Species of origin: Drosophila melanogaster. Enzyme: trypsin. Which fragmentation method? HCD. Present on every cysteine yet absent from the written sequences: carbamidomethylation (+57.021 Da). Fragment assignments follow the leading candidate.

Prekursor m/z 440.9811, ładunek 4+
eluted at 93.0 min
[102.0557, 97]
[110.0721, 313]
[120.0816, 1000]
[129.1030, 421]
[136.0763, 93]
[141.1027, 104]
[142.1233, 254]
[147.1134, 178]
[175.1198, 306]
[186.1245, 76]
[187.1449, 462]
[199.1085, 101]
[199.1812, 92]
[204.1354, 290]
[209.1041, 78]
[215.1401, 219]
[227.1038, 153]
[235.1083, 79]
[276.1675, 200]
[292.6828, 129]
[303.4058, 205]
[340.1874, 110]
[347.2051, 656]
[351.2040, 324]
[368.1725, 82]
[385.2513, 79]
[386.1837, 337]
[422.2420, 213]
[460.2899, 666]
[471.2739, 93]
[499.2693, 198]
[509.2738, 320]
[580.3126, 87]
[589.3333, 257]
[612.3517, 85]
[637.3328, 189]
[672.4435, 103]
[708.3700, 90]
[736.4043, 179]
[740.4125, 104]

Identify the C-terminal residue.
R, that is, arginine.

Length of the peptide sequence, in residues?
15 residues.

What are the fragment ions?
y1 = 175.1198, y2 = 276.1675, y3 = 347.2051, y4 = 460.2899, y5 = 589.3333, y6 = 736.4043, b2 = 215.1401, a2 = 187.1449, int. TP = 199.1085, int. AH = 209.1041, imm E = 102.0557, imm H = 110.0721, imm F = 120.0816

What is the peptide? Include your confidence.
ITPAHDKFDFELATR
Confidence in the match: confident, 99%
Could also be: none close
Another precursor seems to contribute: FTHILAGASAFGK [z=3] - y1 = 147.1134, y2 = 204.1354, y3 = 351.2040, b3 = 386.1837, y4 = 422.2420, b4 = 499.2693, y5 = 509.2738, y6 = 580.3126, b5 = 612.3517, y7 = 637.3328, y8 = 708.3700, b7 = 740.4125